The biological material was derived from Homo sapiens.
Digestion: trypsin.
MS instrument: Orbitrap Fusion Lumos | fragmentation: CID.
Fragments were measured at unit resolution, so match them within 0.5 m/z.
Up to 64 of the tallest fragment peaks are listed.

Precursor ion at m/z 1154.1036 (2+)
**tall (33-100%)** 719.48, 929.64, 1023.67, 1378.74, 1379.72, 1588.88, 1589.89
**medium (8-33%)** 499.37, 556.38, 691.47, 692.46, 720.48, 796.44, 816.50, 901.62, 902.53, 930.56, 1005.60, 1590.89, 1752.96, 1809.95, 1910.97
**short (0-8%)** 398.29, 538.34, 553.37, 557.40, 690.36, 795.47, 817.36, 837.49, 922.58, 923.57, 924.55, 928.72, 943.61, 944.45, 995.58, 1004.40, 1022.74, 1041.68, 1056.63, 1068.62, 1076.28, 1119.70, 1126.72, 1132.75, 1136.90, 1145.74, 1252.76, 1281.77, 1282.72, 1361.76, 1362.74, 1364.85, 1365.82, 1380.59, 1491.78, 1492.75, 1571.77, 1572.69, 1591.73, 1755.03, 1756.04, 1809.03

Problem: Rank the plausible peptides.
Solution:
1. [+229.1629]-PATGYPLPPQIFNESQYR: near certain, 99%

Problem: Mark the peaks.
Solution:
398.29  b2
499.37  b3
538.34  b4-H2O
553.37  y4
556.38  b4
557.40  b4 M+1
691.47  a5
719.48  b5
720.48  b5 M+1
796.44  y6
816.50  b6
817.36  b6 M+1
901.62  a7
929.64  b7
930.56  b7 M+1
943.61  y7
944.45  y7 M+1
1056.63  y8
1281.77  y10
1361.76  y11-NH3
1362.74  y11-NH3 M+1
1364.85  b11
1378.74  y11
1491.78  y12
1492.75  y12 M+1
1571.77  y13-NH3
1572.69  y13-NH3 M+1
1588.88  y13
1755.03  b14
1809.03  y15

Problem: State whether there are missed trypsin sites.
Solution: No, none.

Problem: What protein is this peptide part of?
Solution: Adapter SH3BGRL (SH3BGRL, O75368), residues 59 to 76.

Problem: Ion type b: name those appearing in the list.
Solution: b2, b3, b4, b5, b6, b7, b11 and b14.

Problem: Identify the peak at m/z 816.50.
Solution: You are looking at b6 at m/z 816.50, which corresponds to the first 6 residues (PATGYP), charge 1+.